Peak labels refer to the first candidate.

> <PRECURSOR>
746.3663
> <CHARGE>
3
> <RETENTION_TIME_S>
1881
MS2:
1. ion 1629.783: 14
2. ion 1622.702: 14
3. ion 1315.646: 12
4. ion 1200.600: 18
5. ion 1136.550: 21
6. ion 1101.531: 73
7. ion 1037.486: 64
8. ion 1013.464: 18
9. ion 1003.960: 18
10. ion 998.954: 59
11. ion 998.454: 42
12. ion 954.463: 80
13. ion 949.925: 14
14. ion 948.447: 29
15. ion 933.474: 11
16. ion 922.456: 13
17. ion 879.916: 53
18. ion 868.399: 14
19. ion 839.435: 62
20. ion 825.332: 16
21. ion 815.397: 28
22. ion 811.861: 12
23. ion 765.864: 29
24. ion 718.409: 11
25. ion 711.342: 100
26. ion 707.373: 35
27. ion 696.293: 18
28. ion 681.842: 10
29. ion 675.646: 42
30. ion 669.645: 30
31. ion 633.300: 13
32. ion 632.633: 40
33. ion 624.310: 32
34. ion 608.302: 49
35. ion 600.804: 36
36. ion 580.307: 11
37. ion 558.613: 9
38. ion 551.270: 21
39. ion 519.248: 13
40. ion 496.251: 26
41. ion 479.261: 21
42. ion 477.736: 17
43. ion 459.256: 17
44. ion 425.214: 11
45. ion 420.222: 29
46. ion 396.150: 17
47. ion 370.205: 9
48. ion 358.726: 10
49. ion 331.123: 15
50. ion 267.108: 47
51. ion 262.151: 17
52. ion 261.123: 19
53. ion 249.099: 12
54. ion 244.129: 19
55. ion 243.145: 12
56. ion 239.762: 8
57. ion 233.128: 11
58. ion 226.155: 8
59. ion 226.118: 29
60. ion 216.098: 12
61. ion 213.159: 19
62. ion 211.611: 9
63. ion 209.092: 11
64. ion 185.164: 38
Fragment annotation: 185.164 [a2], 213.159 [b2], 216.098 [internal-SQ], 244.129 [internal-DK], 249.099 [internal-EH-H2O], 262.151 [y2], 267.108 [internal-EH], 331.123 [internal-SQD], 396.150 [internal-EHE], 420.222 [y7^2], 425.214 [y3], 477.736 [y8^2], 479.261 [b4], 496.251 [y4], 519.248 [b9^2], 551.270 [y9^2], 580.307 [a5], 600.804 [y10^2], 608.302 [b5], 624.310 [y5], 632.633 [y16^3], 675.646 [y17^3], 707.373 [b6], 711.342 [y6], 765.864 [y13^2], 815.397 [y14^2], 839.435 [y7], 879.916 [y15^2], 922.456 [b8], 948.447 [y16^2], 954.463 [y8], 1003.960 [y17-H2O^2], 1037.486 [b9], 1101.531 [y9], 1136.550 [b10], 1200.600 [y10], 1629.783 [y14]
Plausible peptides: {"VLEHEVSQDVFDKSQAYSR": "99%"}
Mods: none
Calculated mass: 2236.0760 Da
Precursor error: +0.5 ppm
Intensity explained: 73%
Bond coverage: 15 of 18
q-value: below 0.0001
Residues the ladder does not order: V1-L2, S7-Q8, S18-R19

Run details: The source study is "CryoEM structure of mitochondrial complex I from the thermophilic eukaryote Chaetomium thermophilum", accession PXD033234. The specimen is from Thermochaetoides thermophila. Sample details: material: purified mitochondrial complex I. Proteins were subjected to digestion with trypsin. Run on Orbitrap Fusion Lumos, fragmented with HCD.